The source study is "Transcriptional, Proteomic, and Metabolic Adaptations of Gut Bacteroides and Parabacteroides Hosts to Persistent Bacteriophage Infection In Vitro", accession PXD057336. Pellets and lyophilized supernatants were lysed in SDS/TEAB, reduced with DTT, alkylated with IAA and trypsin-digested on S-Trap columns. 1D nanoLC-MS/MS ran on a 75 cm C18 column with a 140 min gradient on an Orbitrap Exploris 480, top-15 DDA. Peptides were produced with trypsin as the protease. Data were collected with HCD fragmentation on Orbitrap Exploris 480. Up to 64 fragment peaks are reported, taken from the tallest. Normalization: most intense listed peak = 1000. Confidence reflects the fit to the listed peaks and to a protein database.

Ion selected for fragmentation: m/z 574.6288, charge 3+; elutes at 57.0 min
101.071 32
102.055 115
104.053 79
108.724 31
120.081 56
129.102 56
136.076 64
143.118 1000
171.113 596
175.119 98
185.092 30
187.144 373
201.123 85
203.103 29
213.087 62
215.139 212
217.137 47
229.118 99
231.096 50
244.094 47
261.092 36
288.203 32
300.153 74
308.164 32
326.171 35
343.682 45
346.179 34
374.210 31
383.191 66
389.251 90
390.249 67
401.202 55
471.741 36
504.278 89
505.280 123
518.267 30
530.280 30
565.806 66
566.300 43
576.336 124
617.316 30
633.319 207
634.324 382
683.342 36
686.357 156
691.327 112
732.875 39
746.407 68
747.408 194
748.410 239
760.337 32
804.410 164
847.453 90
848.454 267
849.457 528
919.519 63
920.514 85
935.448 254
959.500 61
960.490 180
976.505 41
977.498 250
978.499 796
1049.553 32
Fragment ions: 686.357 (y7); 102.055 (a1); 175.119 (y1); 244.094 (b2); 343.682 (y7++); 101.071 (imm Q); 518.267 (y5)
Candidate peptides:
1. ENVIC(+57.02)GHLIPAGTGQR - 0.85
Modifications: carbamidomethylation on C5
Formula: C72H120N24O23S
Theoretical neutral mass: 1720.8679 Da
Error: -1.9 ppm
Matched intensity: 6%
Cleavages seen: 4 of 15
Observed mass: 1720.865 Da
Order not shown by the fragments: E1-N2, V3-I9, P10-A11, G12-Q15
Looks chimeric with: AVETLEDTLR, 2+, precursor 573.80. Ions: 171.113 (b2); 288.203 (y2); 300.153 (b3); 389.251 (y3); 401.202 (b4); 504.278 (y4); 633.319 (y5); 746.407 (y6); 847.453 (y7)